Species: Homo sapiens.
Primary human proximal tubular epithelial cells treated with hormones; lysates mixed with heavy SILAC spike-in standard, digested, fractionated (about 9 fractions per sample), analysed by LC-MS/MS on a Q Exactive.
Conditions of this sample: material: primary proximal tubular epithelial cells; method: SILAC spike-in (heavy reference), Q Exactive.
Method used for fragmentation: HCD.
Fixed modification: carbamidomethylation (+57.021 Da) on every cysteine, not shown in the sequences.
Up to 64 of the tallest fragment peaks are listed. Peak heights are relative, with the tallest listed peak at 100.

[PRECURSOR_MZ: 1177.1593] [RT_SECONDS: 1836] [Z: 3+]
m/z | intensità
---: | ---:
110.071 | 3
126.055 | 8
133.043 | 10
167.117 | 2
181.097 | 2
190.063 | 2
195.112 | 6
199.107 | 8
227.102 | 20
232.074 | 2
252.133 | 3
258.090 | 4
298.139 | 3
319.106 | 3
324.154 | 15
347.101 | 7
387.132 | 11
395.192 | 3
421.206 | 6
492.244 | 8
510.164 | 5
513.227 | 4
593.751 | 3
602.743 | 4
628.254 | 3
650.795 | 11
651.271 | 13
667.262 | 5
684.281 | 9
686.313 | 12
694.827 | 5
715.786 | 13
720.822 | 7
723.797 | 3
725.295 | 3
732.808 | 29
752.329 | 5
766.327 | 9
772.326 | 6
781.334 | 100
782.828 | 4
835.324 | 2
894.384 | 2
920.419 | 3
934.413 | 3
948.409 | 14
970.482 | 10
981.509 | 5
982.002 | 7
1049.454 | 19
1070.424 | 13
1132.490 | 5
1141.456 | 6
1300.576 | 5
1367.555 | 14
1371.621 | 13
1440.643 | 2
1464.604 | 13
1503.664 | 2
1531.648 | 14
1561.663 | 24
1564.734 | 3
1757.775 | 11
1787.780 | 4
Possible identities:
- RCEYLMELM[Oxidation]TPAACPEPPPEAPTEDDHDEL (60%)
- RCEYLM[Oxidation]ELMTPAACPEPPPEAPTEDDHDEL (30%)
Organism: Homo sapiens
Ions assigned (first sequence): 781.334 y14++ | 732.808 y13++ | 1561.663 y14 | 227.102 internal-PE | 324.154 internal-PEP | 1367.555 y12 | 1070.424 y9 | 1464.604 y13 | 387.132 internal-CPE | 133.043 immonium C(cam) | 684.281 y12++ | 199.107 internal-TP | 492.244 internal-PPPEA | 720.822 b11++ | 1141.456 y10 | 195.112 internal-PP | 421.206 internal-PEPP | 772.326 y14-H2O++ | 258.090 internal-CP | 1787.780 y16 | 513.227 y4 | 110.071 immonium H | 628.254 y5 | 723.797 y13-H2O++ | 395.192 internal-PPEA | 298.139 internal-PEA | 181.097 internal-TP-H2O | 1440.643 b11 | 232.074 internal-AC | 894.384 y16++ | 167.117 internal-PP-CO